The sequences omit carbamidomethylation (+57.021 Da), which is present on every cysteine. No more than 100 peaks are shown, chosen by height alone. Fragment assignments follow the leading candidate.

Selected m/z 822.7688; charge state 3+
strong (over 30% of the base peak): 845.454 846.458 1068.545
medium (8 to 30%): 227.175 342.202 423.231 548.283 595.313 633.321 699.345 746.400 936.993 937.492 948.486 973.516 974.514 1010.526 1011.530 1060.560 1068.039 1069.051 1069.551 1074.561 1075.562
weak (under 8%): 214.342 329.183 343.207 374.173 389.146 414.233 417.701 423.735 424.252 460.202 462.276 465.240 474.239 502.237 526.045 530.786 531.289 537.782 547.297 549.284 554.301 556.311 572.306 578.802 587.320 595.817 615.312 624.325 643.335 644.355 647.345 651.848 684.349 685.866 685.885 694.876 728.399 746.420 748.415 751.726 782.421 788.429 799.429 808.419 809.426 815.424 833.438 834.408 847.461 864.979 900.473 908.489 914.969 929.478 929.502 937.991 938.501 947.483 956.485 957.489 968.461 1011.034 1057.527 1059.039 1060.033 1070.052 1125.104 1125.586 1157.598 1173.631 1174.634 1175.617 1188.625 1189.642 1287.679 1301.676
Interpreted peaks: no assignments
Matches: no reliable match
Measured neutral mass: 2465.285 Da

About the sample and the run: Sample: Homo sapiens. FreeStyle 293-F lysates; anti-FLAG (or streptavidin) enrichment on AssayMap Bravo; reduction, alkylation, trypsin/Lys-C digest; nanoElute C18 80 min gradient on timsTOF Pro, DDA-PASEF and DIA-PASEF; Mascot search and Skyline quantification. Sample details: strain: FreeStyle 293-F; material: cells; treatment: vehicle (DMSO); time: 10 min. The proteins underwent trypsin digestion.